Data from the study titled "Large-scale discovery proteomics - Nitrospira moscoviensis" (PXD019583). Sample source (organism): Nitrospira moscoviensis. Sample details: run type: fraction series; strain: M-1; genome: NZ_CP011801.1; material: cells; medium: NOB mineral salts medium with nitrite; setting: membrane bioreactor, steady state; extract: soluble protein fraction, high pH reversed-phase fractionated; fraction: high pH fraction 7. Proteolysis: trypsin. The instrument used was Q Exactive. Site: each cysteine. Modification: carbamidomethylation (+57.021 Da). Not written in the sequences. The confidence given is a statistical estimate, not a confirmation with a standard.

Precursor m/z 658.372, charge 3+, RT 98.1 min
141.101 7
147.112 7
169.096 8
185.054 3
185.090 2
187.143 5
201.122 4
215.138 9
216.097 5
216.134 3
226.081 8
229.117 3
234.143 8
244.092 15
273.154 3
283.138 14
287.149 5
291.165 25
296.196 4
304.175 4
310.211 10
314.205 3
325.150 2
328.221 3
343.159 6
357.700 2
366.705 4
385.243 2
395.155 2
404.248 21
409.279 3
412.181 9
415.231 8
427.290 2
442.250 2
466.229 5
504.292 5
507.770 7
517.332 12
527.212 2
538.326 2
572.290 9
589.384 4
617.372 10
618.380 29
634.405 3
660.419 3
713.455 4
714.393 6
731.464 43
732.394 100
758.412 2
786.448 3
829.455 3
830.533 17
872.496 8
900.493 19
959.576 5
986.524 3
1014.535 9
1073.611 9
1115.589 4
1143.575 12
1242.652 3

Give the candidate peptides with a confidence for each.
FRVTLDPANEVLTLIGSK
P(correct): 0.99

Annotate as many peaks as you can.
{"internal PA-CO": 141.101, "y1": 147.112, "internal PA": 169.096, "internal TL-CO": 187.143, "internal VT": 201.122, "internal TL": 215.138, "internal NE-CO": 216.097, "y2-H2O": 216.134, "internal NE-H2O": 226.081, "internal LD": 229.117, "y2": 234.143, "internal NE": 244.092, "y3-H2O": 273.154, "internal PAN": 283.138, "b2-NH3": 287.149, "y3": 291.165, "internal VTL-H2O": 296.196, "b2": 304.175, "internal LTL-H2O": 310.211, "internal VTL": 314.205, "internal NEV-H2O": 325.150, "internal LTL": 328.221, "internal NEV": 343.159, "b6-H2O++": 357.700, "b6++": 366.705, "internal TLIG": 385.243, "y4": 404.248, "internal PANE": 412.181, "b7++": 415.231, "internal VLTL": 427.290, "b4": 504.292, "b9++": 507.770, "y5": 517.332, "b10++": 572.290, "a5": 589.384, "b5": 617.372, "y6": 618.380, "y7-H2O": 713.455, "b6-H2O": 714.393, "y7": 731.464, "b6": 732.394, "b7": 829.455, "y8": 830.533, "a8": 872.496, "b8": 900.493, "y9": 959.576, "b9": 1014.535, "y10": 1073.611, "b10": 1143.575, "b11": 1242.652}

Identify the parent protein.
Aminotransferase (dapL, A0A0K2G7A0), residues 90 to 107.